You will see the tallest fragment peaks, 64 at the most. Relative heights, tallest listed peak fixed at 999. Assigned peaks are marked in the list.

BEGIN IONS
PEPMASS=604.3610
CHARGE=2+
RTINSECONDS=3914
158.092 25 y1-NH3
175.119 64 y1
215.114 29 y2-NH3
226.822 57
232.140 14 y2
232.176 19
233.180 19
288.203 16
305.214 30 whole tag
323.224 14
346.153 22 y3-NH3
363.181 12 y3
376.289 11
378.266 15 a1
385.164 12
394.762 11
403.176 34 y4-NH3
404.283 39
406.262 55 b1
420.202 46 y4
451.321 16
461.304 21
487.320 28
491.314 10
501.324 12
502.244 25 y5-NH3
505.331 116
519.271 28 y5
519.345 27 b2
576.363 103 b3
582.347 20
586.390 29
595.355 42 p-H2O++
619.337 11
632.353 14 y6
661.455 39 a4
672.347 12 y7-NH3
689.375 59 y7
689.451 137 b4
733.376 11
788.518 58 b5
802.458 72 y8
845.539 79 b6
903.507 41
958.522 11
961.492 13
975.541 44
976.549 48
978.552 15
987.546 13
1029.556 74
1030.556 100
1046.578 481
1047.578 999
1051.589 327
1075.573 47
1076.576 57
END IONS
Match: [TMTpro]-TLGIVGMGR - 99%
Modified residues: a TMTpro tag on the N-terminus
Error: -0.4 ppm
Share of listed intensity explained: 28%
Bonds covered: 8 of 8

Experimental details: Digestion protease: trypsin. The measurements were made on Orbitrap Fusion Lumos.